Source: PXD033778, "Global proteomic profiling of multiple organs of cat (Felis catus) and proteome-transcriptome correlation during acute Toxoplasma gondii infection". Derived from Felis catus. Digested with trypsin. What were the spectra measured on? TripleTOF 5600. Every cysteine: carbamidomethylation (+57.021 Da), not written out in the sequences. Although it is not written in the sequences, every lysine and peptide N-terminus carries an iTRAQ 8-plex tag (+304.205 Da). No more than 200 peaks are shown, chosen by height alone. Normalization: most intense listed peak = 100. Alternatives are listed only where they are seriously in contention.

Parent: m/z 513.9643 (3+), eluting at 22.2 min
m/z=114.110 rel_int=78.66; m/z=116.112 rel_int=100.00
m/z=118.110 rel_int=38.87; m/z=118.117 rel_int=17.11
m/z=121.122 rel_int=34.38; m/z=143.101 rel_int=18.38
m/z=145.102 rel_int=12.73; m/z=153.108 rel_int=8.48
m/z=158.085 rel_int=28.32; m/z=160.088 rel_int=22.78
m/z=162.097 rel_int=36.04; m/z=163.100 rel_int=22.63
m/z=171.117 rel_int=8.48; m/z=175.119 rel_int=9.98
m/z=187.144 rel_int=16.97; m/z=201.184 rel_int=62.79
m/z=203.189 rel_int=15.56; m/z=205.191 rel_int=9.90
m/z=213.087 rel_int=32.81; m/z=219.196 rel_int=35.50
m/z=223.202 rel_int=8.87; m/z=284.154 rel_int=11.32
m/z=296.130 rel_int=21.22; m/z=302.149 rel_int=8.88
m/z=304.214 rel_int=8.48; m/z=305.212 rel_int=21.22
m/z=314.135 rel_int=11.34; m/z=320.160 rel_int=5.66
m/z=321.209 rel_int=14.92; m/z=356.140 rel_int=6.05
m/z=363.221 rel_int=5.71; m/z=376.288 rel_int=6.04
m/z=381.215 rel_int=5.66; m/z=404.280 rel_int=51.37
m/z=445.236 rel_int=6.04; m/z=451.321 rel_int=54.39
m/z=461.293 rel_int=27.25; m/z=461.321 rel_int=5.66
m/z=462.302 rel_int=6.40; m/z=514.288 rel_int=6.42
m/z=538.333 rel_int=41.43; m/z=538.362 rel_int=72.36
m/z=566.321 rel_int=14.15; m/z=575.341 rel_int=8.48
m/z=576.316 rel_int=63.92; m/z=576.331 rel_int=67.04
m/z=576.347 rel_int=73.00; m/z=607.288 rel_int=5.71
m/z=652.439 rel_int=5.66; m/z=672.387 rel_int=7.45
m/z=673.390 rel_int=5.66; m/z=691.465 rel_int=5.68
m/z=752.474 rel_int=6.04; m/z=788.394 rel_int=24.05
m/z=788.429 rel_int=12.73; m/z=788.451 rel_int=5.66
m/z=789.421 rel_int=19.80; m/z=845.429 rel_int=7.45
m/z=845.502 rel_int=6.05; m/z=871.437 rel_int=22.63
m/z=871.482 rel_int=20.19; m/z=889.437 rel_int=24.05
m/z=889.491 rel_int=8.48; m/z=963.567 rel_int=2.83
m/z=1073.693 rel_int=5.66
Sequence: VGDPDTLSK
Probability: 0.95
Molecular formula: C53[13C]14H114N16[15N]2O22; Calculated mass: 1538.8765 Da; Precursor error: -3.6 ppm; Share of listed intensity explained: 39%; Backbone bonds with an ion: 5 of 8; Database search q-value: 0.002
Peak identities: 116.112 reporter ion, 114.110 reporter ion, 576.331 b3, 451.321 y1, 404.280 b1, 118.110 reporter ion, 121.122 reporter ion, 461.293 b2, 788.394 b5, 871.437 b6-H2O, 305.212 tag ion, 118.117 reporter ion, 314.135 PDT internal, 376.288 a1, 752.474 y4